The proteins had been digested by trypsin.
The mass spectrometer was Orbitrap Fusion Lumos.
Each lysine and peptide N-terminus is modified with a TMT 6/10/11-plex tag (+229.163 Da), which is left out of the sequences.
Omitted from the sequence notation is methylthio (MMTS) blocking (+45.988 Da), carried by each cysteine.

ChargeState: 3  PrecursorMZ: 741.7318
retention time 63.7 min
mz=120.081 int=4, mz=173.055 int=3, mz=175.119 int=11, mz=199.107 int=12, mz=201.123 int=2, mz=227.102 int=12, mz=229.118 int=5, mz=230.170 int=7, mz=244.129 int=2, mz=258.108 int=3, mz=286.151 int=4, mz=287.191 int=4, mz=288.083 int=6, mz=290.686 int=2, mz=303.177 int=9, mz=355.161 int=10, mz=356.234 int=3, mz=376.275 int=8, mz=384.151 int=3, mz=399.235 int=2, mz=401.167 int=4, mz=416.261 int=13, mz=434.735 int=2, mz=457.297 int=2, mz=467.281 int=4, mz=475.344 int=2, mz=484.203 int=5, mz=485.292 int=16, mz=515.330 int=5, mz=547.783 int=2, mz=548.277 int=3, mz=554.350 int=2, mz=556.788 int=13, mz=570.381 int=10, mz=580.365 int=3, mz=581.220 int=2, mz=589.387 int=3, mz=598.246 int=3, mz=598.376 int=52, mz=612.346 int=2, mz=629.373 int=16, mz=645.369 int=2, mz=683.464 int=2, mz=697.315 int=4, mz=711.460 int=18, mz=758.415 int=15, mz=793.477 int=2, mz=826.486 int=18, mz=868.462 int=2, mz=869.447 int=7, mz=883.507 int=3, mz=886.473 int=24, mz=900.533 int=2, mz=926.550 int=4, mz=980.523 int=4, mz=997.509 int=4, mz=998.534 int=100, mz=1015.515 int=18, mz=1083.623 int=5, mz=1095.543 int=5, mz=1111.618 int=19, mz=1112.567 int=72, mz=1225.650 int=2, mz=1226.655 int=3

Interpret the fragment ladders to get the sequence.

The 3+ precursor at m/z 741.7318 corresponds to a neutral mass of 2222.174 Da.

Series: y; read from: C-terminus; start: water plus a proton (19.018):
y1 175.119: +156.101 = R
y2 303.177: +128.058 = Q
y3 416.261: +113.084 = L/I
y4 515.330: +99.069 = V
y5 629.373: +114.043 = N
y6 758.415: +129.042 = E
y7 886.473: +128.058 = Q
y8 1015.515: +129.042 = E
y9 1112.567: +97.052 = P
y10 1225.650: +113.083 = L/I
Delta (MH+ - last y): 997.53 = an unassigned stretch

b series, N-terminal residue first, counted from a proton (1.007):
b1 287.191: +286.184 = G with the terminal +229.16
b3 485.292: +198.101 = a mass that would fit P + T
b4 598.376: +113.084 = L/I
b5 711.460: +113.084 = L/I
b6 826.486: +115.026 = D
b7 883.507: +57.021 = G
b8 998.534: +115.027 = D
b9 1111.618: +113.084 = L/I

From these steps alone: G<gap 198.101>LLDGDLPEQENVLQR. Mass does not tell L from I, so L stands for either.

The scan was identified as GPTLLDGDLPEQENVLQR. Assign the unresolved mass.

PT accounts for the 198.101 gap (calc. 198.100).
Whole peptide: calculated 2222.175 Da, measured 2222.174.

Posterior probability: 99%
Assigned peaks: 173.06 int(DG) | 175.12 y1 | 199.11 int(PT) | 201.12 int(LD-CO) | 227.10 int(PE) | 229.12 int(LD) | 230.17 intact tag | 258.11 int(EQ) | 286.15 y2-NH3 | 287.19 b1 | 288.08 int(DGD) | 303.18 y2 | 355.16 int(PEQ) | 399.24 y3-NH3 | 401.17 int(LDGD) | 416.26 y3 | 434.74 y7-H2O^2 | 457.30 a3 | 467.28 b3-H2O | 484.20 int(PEQE) | 485.29 b3 | 515.33 y4 | 547.78 y9-H2O^2 | 548.28 y9-NH3^2 | 556.79 y9^2 | 570.38 a4 | 580.37 b4-H2O | 598.25 int(PEQEN) | 598.38 b4 | 612.35 y5-NH3 | 629.37 y5 | 683.46 a5 | 697.32 int(PEQENV) | 711.46 b5 | 758.42 y6 | 826.49 b6 | 868.46 y7-H2O | 869.45 y7-NH3 | 883.51 b7 | 886.47 y7 | 980.52 b8-H2O | 997.51 y8-H2O | 998.53 b8 | 1015.52 y8 | 1083.62 a9 | 1095.54 y9-NH3 | 1111.62 b9 | 1112.57 y9 | 1225.65 y10 | 1226.66 y10 iso1